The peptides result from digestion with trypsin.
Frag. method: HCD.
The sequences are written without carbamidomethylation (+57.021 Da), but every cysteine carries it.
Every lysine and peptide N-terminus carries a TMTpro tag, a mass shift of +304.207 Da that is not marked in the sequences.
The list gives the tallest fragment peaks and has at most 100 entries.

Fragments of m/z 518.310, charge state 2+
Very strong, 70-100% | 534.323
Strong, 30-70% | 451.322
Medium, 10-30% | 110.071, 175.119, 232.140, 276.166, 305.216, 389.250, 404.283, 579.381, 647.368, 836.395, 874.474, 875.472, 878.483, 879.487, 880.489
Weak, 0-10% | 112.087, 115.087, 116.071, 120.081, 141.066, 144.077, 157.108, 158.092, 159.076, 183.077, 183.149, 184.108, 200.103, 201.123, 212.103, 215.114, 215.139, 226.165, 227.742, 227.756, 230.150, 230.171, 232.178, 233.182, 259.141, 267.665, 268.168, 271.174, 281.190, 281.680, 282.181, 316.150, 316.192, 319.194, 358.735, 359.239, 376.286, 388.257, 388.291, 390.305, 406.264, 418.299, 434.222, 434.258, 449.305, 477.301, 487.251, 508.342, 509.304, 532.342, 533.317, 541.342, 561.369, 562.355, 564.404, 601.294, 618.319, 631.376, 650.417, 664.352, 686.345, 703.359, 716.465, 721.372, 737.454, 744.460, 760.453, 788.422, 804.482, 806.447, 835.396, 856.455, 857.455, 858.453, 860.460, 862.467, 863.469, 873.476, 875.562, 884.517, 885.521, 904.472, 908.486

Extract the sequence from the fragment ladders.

Neutral precursor mass: 1034.605 Da, from m/z 518.310 at charge 2+.

y ions in order from the C-terminus, measured from water plus a proton (19.018):
y1 175.119: +156.101 = R
y2 276.166: +101.047 = T
y3 389.250: +113.084 = L/I
y ion 618.319: +229.069 = possibly D + N
The last y ion falls 417.29 short of MH+, which corresponds to L/I with the terminal +304.21

The b-ion series, read from the N-terminus, with a start of 1.007 (one proton):
b1 418.299: +417.292 = L/I with the terminal +304.21
b ion 532.342: +114.043 = possibly N, or G + G
b ion 647.368: +115.026 = D
b ion 760.453: +113.085 = L/I
Gap between the last b ion and the whole peptide (MH+, less water): 257.15 = possibly R + T

Reading, N- to C-terminus: L<gap 114.043>DLTR (unresolved stretches are given as masses). L is written for L/I.

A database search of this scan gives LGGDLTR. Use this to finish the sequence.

The gap of 114.043 is GG, calculated 114.043.
Calculated mass 1034.604 Da; observed 1034.605 Da.

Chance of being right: 95%
Peak annotations:
m/z 112.087: imm R-NH3
m/z 157.108: y(1)-H2O
m/z 158.092: y(1)-NH3
m/z 175.119: y(1)
m/z 259.141: y(2)-NH3
m/z 276.166: y(2)
m/z 305.216: intact tag
m/z 389.250: y(3)
m/z 390.305: a(1)
m/z 418.299: b(1)
m/z 487.251: y(4)-NH3
m/z 509.304: precursor-H2O(2+)
m/z 532.342: b(3)
m/z 601.294: y(6)-NH3
m/z 618.319: y(6)
m/z 647.368: b(4)
m/z 760.453: b(5)